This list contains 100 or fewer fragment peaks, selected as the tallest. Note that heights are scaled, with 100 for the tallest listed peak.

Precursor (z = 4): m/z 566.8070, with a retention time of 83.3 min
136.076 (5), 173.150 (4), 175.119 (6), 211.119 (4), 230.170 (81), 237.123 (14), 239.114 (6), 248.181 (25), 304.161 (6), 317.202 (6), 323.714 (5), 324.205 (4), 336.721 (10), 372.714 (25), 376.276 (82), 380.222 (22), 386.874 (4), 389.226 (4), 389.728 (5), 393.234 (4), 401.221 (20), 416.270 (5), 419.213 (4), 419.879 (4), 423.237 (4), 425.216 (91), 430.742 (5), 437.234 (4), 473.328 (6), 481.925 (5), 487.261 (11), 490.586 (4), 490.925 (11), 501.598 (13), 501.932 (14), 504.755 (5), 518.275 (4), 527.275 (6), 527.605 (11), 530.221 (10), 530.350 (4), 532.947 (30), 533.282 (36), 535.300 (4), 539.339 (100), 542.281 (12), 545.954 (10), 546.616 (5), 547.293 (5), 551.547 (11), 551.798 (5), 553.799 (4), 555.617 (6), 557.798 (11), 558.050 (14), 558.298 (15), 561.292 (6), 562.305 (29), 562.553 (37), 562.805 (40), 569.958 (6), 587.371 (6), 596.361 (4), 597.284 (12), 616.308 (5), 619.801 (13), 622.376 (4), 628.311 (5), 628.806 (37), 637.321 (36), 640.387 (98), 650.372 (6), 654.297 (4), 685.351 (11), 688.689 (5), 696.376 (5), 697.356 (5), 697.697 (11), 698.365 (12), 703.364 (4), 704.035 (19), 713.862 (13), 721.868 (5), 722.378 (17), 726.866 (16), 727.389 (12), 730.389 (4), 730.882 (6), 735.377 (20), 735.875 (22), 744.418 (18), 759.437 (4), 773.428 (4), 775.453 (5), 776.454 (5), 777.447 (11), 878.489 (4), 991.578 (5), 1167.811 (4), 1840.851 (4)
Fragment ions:
ion	m/z
y1 +K(tmt)	376.276
y2 +Y	539.339
y3 +T	640.387
y4 +H	777.447
y4(2+)	389.226
y5 +T	878.489
y6 +I	991.578
y9(2+) +RED	696.376
b1 +(tmt)-S	317.202
b2 +V	416.270
b5 +GRD	744.418
b5(2+)	372.714
b6(2+) +E	437.234
b8(3+) +RE	386.874
b9(2+) +D	637.321
b9(3+)	425.216
b12(3+) +ITH	542.281
y3-18	622.376
y4-18	759.437
y4-18(2+)	380.222
y5-18(2+)	430.742
b5-17	727.389
b9-18(2+)	628.311
b9-17(2+)	628.806
b10-17(2+)	685.351
b11-18(2+)	735.377
b11-17(2+)	735.875
p-18(4+)	562.305
p-17(4+)	562.553
int(TH-28)	211.119
int(TH)	239.114
int(DERE)	530.221
immonium Y	136.076
intact tag	230.170
p-17(4+) isotope	562.805
Hits:
#1 (tmt)-SVGRDEREDITHTYK(tmt)	99%
Calculated monoisotopic mass: 2263.1963 Da; Precursor mass error: +1.2 ppm; Intensity explained: 60%; From protein: Protein-glutamine gamma-glutamyltransferase 2 (TGM2, P21980); Position in protein: 430-444; Observed mass: 2263.199 Da; Residues the ladder does not order: G3-D5, R7-E8

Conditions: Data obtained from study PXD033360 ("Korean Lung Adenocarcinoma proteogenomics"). Biological source: Homo sapiens. Sample conditions: material: lung tissue; clinical group: never-smoker lung adenocarcinoma without EGFR or ALK alteration; extract: tryptic peptides, high-pH reversed-phase fraction, global proteome; fraction: 5. Digestion enzyme: trypsin. The peptide ions were fragmented by HCD; the mass spectrometer was Q Exactive.